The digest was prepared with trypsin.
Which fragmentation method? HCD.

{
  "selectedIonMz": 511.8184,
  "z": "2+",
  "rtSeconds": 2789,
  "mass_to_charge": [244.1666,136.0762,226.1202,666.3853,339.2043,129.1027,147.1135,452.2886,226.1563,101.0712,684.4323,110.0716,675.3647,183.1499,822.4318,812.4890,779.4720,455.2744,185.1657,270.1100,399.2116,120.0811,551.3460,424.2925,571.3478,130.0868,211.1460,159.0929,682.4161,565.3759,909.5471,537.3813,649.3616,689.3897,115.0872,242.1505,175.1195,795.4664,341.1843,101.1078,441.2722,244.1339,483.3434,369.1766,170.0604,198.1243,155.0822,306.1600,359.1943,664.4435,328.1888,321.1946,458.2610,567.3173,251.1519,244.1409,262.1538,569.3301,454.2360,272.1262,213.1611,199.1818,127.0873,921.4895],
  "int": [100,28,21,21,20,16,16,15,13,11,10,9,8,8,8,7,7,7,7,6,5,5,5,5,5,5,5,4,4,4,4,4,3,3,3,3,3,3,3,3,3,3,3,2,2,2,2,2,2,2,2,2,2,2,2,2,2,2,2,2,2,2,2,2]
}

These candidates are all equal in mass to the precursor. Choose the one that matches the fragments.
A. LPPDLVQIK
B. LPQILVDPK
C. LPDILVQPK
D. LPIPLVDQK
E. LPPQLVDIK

Option B. b and y ions matched in the spectrum: 6 for A, 15 for B, 7 for C, 5 for D and 5 for E.

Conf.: 99%
Explained peaks:
147.1135: y1
244.1666: y2
359.1943: y3
458.2610: y4
571.3478: y5
684.4323: y6
812.4890: y7
909.5471: y8
455.2744: y8^2
211.1460: b2
339.2043: b3
452.2886: b4
565.3759: b5
664.4435: b6
779.4720: b7
129.1027: y1-18
130.0868: y1-17
226.1563: y2-18
341.1843: y3-18
795.4664: y7-17
321.1946: b3-18
183.1499: a2
424.2925: a4
537.3813: a5
185.1657: int. LV-28
198.1243: int. PQ-28
213.1611: int. LV
226.1202: int. PQ
242.1505: int. QI
328.1888: int. LVD
441.2722: int. ILVD
666.3853: int. PQILVD
101.0712: Q immonium
101.1078: K immonium